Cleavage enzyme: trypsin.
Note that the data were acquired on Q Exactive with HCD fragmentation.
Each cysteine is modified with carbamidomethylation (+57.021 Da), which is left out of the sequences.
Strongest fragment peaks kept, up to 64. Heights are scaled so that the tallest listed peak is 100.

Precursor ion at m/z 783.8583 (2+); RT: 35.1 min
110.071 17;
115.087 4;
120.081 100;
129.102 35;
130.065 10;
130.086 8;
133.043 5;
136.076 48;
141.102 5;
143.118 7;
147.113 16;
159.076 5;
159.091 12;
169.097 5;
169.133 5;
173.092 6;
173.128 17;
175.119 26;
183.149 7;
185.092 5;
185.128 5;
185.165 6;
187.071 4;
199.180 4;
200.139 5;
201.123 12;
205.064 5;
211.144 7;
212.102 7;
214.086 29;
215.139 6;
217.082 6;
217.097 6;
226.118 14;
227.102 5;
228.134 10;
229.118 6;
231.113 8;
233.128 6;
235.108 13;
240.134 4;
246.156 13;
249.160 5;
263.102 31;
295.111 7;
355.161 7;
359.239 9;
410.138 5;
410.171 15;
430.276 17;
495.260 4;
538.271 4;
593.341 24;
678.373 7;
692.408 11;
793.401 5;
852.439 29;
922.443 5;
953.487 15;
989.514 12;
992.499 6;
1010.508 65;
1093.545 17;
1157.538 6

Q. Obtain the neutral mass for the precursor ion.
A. Taking the proton mass 1.00728 off the m/z and then multiplying by 2 gives 1565.702 Da.

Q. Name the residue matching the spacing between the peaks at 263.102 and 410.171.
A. Between the peaks lies a gap of 147.069, matching phenylalanine (F), for which the residue mass is 147.068.

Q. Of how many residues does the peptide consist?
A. 13 residues in total.

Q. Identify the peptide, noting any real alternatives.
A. FDFM[Oxidation]GTCVYALAR
Confidence in the match: 0.99

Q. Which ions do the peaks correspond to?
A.
y1	175.119
y2	246.156
y3	359.239
y4	430.276
y5	593.341
y6	692.408
y7	852.439
y8	953.487
y9	1010.508
y10	1157.538
b2	263.102
b3	410.171
y9-H2O	992.499
y10-CH4SO	1093.545
a2	235.108
internal GT	159.076
internal AL	185.128
internal M[Oxidation]G	205.064
internal FM[Oxidation]	295.111
internal DFM[Oxidation]	410.138
imm F	120.081
imm C(cam)	133.043
imm Y	136.076

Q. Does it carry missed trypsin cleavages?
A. Zero missed sites.

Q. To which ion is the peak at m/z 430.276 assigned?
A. The signal at m/z 430.276 corresponds to y4, namely the last 4 residues (ALAR), charge 1+.